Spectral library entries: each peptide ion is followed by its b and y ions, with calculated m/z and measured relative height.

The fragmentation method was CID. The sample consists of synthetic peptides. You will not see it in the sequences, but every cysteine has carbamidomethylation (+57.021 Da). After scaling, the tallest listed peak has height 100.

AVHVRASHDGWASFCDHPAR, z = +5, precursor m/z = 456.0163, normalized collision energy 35
495.217[100] <y8++>;429.883[66] <b12+++>;530.735[61] <y9++>;406.204[57] <b11+++>
515.763[31] <b10++>;608.802[28] <b11++>;595.295[24] <y5>;344.177[23] <b10+++>
343.209[22] <y3>;644.321[18] <b12++>;378.166[17] <y6++>;325.170[15] <b9+++>
354.159[14] <y9+++>;487.252[12] <b9++>;652.285[11] <y11++>;435.193[11] <y11+++>
480.268[11] <y4>;645.289[9] <b17+++>;246.156[9] <y2>;623.775[9] <y10++>
623.945[9] <y16+++>;407.240[8] <b4>;416.186[7] <y10+++>;308.172[7] <b3>
330.480[6] <y8+++>;171.113[6] <b2>;301.469[6] <y7+++>;298.151[5] <y5++>
473.535[5] <y12+++>;175.119[5] <y1>;240.638[4] <y4++>;548.232[4] <y14+++>
755.325[4] <y6>;199.103[3] <y5+++>;361.209[3] <b7++>;709.799[3] <y12++>
282.174[3] <b5++>;241.142[2] <b7+++>;687.837[2] <b13++>;172.108[2] <y3++>
519.221[1] <y13+++>;286.828[1] <b8+++>;677.639[1] <b18+++>;571.911[1] <y15+++>
204.124[1] <b4++>;701.318[1] <b19+++>;451.701[1] <y7++>;252.447[1] <y6+++>
317.693[1] <b6++>;702.654[1] <y18+++>;721.410[1] <b7>;989.426[1] <y8>
778.328[1] <y13++>;212.131[1] <b6+++>;188.452[1] <b5+++>;821.844[1] <y14++>
160.761[1] <y4+++>;841.386[1] <b15++>;735.677[1] <y19+++>;1030.518[1] <b10>

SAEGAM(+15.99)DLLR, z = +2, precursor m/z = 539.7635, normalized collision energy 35
460.729[100] <y8++>;791.324[88] <b8>;791.408[88] <y7>;663.349[33] <y5>
288.119[32] <b3>;288.203[32] <y2>;920.451[24] <y8>;516.314[19] <y4>
734.387[15] <y6>;175.119[13] <y1>;904.408[10] <b9>;496.247[9] <y9++>
416.178[8] <b5>;401.287[7] <y3>;159.076[5] <b2>;678.240[3] <b7>
345.140[3] <b4>;563.213[3] <b6>;367.697[2] <y6++>;332.178[2] <y5++>
396.208[1] <y7++>;991.488[1] <y9>

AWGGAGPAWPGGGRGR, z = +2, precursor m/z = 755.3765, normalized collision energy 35
656.359[100] <y7>;626.818[60] <y14++>;854.394[54] <b9>;500.225[52] <b6>
505.768[40] <y10++>;668.315[38] <b8>;668.321[38] <b15++>;534.278[36] <y11++>
719.858[32] <y15++>;598.308[31] <y13++>;597.278[28] <b7>;1010.528[27] <y10>
842.438[22] <y8>;445.263[19] <y4>;443.204[18] <b5>;1195.608[18] <y13>
951.447[16] <b10>;569.797[16] <y12++>;1335.634[15] <b15>;1067.549[15] <y11>
1278.613[10] <b14>;232.140[9] <y2>;1008.469[8] <b11>;421.723[7] <y8++>
502.284[7] <y5>;372.167[7] <b4>;559.306[7] <y6>;1252.629[6] <y14>
913.475[5] <y9>;1138.586[4] <y12>;258.124[4] <b2>;315.145[4] <b3>
1122.512[4] <b13>;457.241[3] <y9++>;1065.490[3] <b12>;388.242[3] <y3>

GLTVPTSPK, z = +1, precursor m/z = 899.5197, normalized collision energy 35
529.298[100] <y5>;628.366[12] <y6>;729.414[9] <y7>;331.198[7] <y3>
656.361[7] <b7>;753.414[5] <b8>;432.245[2] <y4>;371.229[1] <b4>
468.282[1] <b5>;842.498[1] <y8>;272.160[1] <b3>;569.329[1] <b6>

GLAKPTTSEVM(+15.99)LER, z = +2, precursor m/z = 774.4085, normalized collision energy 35
1178.572[100] <y10>;653.837[16] <y11++>;756.425[16] <b8>;689.356[6] <y12++>
879.424[4] <y7>;589.790[4] <y10++>;663.349[3] <y5>;1081.519[3] <y9>
370.245[3] <b4>;980.472[3] <y8>;1373.698[2] <b13>;669.393[2] <b7>
885.468[2] <b9>;745.898[2] <y13++>;564.281[1] <y4>;984.536[1] <b10>
792.392[1] <y6>;467.298[1] <b5>;568.345[1] <b6>;1306.667[1] <y11>
242.150[1] <b3>;622.831[1] <b12++>;1131.571[1] <b11>;687.353[1] <b13++>
417.246[1] <y3>;304.162[1] <y2>;1244.656[1] <b12>;335.200[1] <b7++>
541.263[1] <y9++>;1377.704[1] <y12>;440.216[1] <y7++>;443.237[1] <b9++>
492.772[1] <b10++>;566.289[1] <b11++>

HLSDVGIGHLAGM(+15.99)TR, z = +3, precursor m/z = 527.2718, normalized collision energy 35
665.333[100] <y13++>;551.261[59] <y5>;721.875[42] <y14++>;722.383[42] <b7>
458.735[39] <b9++>;515.277[28] <b10++>;664.345[27] <y6>;251.150[25] <b2>
564.303[22] <y11++>;779.405[19] <b8>;480.223[15] <y4>;453.209[14] <b4>
552.278[12] <b5>;429.716[9] <y8++>;401.205[9] <y7++>;858.425[7] <y8>
609.299[6] <b6>;514.769[4] <y10++>;621.817[3] <y12++>;801.404[3] <y7>
486.258[3] <y9++>;916.464[2] <b9>;652.824[2] <b13++>;579.307[2] <b12++>
703.348[1] <b14++>;423.202[1] <y3>;338.182[1] <b3>;1028.531[1] <y10>
276.134[1] <y5++>;276.167[1] <y2>;276.642[1] <b5++>;332.676[1] <y6++>
175.119[1] <y1>;390.206[1] <b8++>;1029.548[1] <b10>;971.509[1] <y9>
305.153[1] <b6++>;361.695[1] <b7++>;227.108[1] <b4++>;212.105[1] <y3++>
1157.606[1] <b12>;1127.599[1] <y11>;1304.642[1] <b13>

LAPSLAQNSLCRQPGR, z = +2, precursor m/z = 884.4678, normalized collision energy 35
792.407[100] <y14++>;1439.742[71] <b13>;1311.684[52] <b12>;329.193[43] <y3>
457.252[21] <y4>;643.823[20] <y11++>;553.334[18] <b6>;1593.817[18] <b15>
827.926[17] <y15++>;1155.583[15] <b11>;681.393[13] <b7>;613.353[11] <y5>
973.500[11] <y8>;1087.542[10] <y9>;797.412[10] <b15++>;369.213[10] <b4>
773.384[10] <y6>;795.436[9] <b8>;608.304[8] <y10++>;700.365[8] <y12++>
720.375[7] <b13++>;482.297[7] <b5>;544.275[6] <y9++>;1286.638[6] <y11>
656.346[3] <b12++>;487.253[3] <y8++>;995.552[3] <b10>;282.181[2] <b3>
1215.601[2] <y10>;1486.754[2] <y13>;1536.795[1] <b14>;1583.807[1] <y14>

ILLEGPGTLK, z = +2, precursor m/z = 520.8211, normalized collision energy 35
814.467[100] <y8>;701.383[33] <y7>;572.340[33] <y6>;227.175[32] <b2>
407.737[17] <y8++>;469.302[13] <b4>;340.259[8] <b3>;927.551[5] <y9>
464.279[5] <y9++>;515.319[3] <y5>;894.529[2] <b9>;781.445[2] <b8>
260.197[2] <y2>;361.245[1] <y3>;526.324[1] <b5>;680.398[1] <b7>
418.266[1] <y4>;351.195[1] <y7++>;623.376[1] <b6>;147.113[1] <y1>
286.674[1] <y6++>;258.163[1] <y5++>

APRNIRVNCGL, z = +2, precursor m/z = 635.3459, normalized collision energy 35
551.301[100] <y9++>;945.493[93] <y8>;569.799[84] <b10++>;461.272[43] <b8++>
354.717[41] <b6++>;552.325[41] <b5>;831.451[37] <y7>;718.366[34] <y6>
349.154[34] <y3>;541.288[26] <b9++>;439.241[23] <b4>;463.197[20] <y4>
325.198[19] <b3>;562.265[12] <y5>;708.426[10] <b6>;473.250[6] <y8++>
1101.595[5] <y9>;416.229[5] <y7++>;807.495[4] <b7>;404.251[3] <b7++>
189.123[2] <y2>;921.538[2] <b8>;1138.590[2] <b10>;1081.568[1] <b9>

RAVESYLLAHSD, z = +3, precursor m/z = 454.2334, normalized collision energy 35
410.222[100] <b7++>;542.257[90] <y5>;429.173[83] <y4>;706.352[61] <b6>
466.764[55] <b8++>;328.174[36] <y6++>;543.289[35] <b5>;570.812[32] <b10++>
819.436[28] <b7>;655.341[26] <y6>;271.632[23] <y5++>;353.680[14] <b6++>
502.282[12] <b9++>;358.136[9] <y3>;614.328[7] <b11++>;221.077[6] <y2>
567.277[2] <y10++>;228.146[1] <b2>;327.214[1] <b3>;602.796[1] <y11++>
215.090[1] <y4++>;818.404[1] <y7>;517.743[1] <y9++>;134.045[1] <y1>
905.436[1] <y8>;932.520[1] <b8>;1003.557[1] <b9>;164.111[1] <b3++>
456.257[1] <b4>